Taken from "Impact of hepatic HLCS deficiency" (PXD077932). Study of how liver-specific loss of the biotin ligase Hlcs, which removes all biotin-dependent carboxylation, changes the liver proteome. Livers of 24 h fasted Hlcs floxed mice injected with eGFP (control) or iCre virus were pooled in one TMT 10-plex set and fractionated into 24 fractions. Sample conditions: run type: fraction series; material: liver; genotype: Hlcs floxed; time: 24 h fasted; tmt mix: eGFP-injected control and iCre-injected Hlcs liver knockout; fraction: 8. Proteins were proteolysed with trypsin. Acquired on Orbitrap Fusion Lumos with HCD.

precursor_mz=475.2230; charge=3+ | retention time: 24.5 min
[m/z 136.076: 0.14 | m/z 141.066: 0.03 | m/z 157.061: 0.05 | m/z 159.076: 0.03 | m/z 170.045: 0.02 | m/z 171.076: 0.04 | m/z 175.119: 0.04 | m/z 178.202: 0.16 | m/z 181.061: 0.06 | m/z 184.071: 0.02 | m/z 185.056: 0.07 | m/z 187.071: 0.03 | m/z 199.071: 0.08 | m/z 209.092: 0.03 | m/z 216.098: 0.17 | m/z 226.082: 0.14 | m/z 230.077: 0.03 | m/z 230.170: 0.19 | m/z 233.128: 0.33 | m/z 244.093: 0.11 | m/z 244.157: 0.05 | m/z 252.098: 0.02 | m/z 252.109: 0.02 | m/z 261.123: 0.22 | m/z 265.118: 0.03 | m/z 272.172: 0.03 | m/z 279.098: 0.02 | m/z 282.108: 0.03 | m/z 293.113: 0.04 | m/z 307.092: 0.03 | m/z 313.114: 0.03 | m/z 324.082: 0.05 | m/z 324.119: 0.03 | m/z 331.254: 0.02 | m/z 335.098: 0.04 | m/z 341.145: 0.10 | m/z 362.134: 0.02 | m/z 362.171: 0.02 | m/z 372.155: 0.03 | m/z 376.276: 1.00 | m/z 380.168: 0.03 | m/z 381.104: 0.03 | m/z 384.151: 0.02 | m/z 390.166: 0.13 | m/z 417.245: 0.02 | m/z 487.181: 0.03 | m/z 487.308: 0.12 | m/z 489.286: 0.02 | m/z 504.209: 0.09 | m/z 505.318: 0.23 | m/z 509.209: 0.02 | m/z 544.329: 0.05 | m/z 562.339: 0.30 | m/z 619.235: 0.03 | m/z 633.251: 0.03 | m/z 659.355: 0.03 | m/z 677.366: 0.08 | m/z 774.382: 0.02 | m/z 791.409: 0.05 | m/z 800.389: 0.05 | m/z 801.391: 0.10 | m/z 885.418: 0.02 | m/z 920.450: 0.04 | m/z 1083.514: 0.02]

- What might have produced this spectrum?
  NEPYENDGEK(tmt) (secure)

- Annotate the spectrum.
  - y1, 376.276
- internal PY-CO, 233.128
- y3, 562.339
- y2, 505.318
- internal PY, 261.123
- whole tag, 230.170
- a2, 216.098
- b2-H2O, 226.082
- Y immonium, 136.076
- internal EPY, 390.166
- y2-H2O, 487.308
- b2, 244.093
- b3, 341.145
- b4, 504.209
- y4, 677.366
- y5, 791.409
- y2-H2O++, 244.157
- y3-H2O, 544.329
- internal YE, 293.113
- y6, 920.450
- internal YE-CO, 265.118
- b5, 633.251
- internal PYEND, 619.235
- internal GE, 187.071
- internal GE-CO, 159.076
- y4-H2O, 659.355
- internal ND, 230.077
- b3-NH3, 324.119
- b4-NH3, 487.181
- internal EPY-H2O, 372.155
- y5-NH3, 774.382
- y7, 1083.514

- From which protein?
  Phosphatidylinositol transfer protein beta isoform (Pitpnb, P53811), residues 45 to 54.

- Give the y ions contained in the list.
  y1, y2, y3, y4, y5, y6 and y7.

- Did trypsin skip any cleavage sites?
  No missed sites.